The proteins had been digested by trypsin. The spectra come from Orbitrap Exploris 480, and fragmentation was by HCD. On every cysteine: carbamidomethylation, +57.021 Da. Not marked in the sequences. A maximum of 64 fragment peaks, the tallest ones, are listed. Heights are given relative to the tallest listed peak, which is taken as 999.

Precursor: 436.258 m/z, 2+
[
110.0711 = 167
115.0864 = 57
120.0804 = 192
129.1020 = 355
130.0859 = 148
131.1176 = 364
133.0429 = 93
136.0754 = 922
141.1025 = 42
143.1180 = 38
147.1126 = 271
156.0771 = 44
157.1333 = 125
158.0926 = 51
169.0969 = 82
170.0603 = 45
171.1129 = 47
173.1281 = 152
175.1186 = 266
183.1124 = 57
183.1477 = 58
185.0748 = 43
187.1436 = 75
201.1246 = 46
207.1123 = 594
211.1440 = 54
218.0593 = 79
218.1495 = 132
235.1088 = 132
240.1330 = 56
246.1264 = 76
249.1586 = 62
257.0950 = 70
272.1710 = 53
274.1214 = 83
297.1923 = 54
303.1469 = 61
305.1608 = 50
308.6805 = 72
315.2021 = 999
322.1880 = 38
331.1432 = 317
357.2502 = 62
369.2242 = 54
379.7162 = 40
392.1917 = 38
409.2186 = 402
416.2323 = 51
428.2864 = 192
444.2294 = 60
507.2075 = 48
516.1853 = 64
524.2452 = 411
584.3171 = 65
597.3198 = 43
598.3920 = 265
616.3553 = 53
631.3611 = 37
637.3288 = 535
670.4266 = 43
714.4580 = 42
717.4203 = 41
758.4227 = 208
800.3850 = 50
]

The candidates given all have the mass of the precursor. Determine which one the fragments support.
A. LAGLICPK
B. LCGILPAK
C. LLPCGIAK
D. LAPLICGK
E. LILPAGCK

LCGILPAK, labeled B. The number of matched b and y ions is 3 for A, 10 for B, 4 for C, 3 for D and 3 for E.

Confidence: 99%
Ions assigned:
  129.1020 y1-H2O
  130.0859 y1-NH3
  133.0429 Imm-C(cam)
  147.1126 y1
  201.1246 y2-NH3
  218.1495 y2
  246.1264 a2
  274.1214 b2
  297.1923 y3-H2O
  303.1469 a3
  315.2021 y3
  331.1432 b3
  379.7162 y7 2+
  416.2323 a4
  428.2864 y4
  444.2294 b4
  598.3920 y6
  758.4227 y7